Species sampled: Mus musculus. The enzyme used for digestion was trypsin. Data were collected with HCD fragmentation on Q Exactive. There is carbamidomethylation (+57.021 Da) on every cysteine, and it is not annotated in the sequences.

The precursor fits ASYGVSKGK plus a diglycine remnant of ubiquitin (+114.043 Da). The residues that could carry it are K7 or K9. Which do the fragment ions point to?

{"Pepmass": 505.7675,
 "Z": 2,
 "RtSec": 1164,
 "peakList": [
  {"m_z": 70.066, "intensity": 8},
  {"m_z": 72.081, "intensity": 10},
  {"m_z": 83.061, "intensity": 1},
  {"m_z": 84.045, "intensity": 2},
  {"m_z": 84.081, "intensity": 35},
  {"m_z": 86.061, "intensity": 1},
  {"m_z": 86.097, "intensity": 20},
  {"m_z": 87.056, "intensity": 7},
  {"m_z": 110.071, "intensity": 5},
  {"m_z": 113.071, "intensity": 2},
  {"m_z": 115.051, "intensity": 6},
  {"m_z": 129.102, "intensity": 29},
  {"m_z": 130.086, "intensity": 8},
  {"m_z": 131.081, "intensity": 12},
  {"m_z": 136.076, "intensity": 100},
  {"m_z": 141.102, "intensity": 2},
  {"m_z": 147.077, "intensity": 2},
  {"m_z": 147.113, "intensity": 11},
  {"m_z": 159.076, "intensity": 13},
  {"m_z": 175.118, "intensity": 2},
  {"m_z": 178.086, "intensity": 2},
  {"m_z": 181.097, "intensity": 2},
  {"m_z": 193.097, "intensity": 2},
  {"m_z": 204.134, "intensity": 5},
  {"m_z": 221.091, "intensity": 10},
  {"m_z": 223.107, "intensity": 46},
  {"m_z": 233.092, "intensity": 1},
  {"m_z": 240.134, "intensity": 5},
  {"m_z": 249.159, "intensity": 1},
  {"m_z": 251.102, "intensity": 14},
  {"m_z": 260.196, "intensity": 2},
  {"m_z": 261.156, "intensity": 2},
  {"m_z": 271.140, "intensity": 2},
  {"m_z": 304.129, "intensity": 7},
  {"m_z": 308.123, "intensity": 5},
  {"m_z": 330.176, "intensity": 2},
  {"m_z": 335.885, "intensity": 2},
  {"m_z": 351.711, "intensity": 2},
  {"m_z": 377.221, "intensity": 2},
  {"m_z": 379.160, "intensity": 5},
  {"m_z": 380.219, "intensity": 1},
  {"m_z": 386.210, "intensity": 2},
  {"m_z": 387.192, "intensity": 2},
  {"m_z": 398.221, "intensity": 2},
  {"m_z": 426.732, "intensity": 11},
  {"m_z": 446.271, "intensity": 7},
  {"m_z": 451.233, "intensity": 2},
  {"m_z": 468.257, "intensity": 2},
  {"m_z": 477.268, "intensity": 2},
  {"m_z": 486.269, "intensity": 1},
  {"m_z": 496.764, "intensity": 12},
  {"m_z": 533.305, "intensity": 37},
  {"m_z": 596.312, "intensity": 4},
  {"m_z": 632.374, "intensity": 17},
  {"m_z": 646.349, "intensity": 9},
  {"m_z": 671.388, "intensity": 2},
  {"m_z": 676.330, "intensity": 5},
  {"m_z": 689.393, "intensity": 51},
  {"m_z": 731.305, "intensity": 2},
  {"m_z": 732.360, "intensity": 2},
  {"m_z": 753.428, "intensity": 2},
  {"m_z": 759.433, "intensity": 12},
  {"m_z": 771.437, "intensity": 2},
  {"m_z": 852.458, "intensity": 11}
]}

The modification is placed on K7, which gives ASYGVSK[GG]GK. K7 fits y1 at 147.113 and y2 at 204.134; the alternative, K9, fails to.

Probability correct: 99%
Explained peaks:
m/z 72.081: V immonium
m/z 84.081: K-17 immonium
m/z 129.102: y1-18
m/z 130.086: y1-17
m/z 131.081: a2
m/z 136.076: Y immonium
m/z 147.113: y1
m/z 159.076: b2
m/z 193.097: internal YG-28
m/z 204.134: y2
m/z 221.091: internal YG
m/z 223.107: internal SY-28
m/z 233.092: internal SY-18
m/z 251.102: internal SY
m/z 304.129: b3-18
m/z 308.123: internal SYG
m/z 330.176: internal SK[GG]
m/z 379.160: b4
m/z 426.732: y7(2+)
m/z 446.271: y3
m/z 486.269: internal GVSK[GG]
m/z 496.764: precursor-18(2+)
m/z 533.305: y4
m/z 632.374: y5
m/z 671.388: y6-18
m/z 689.393: y6
m/z 852.458: y7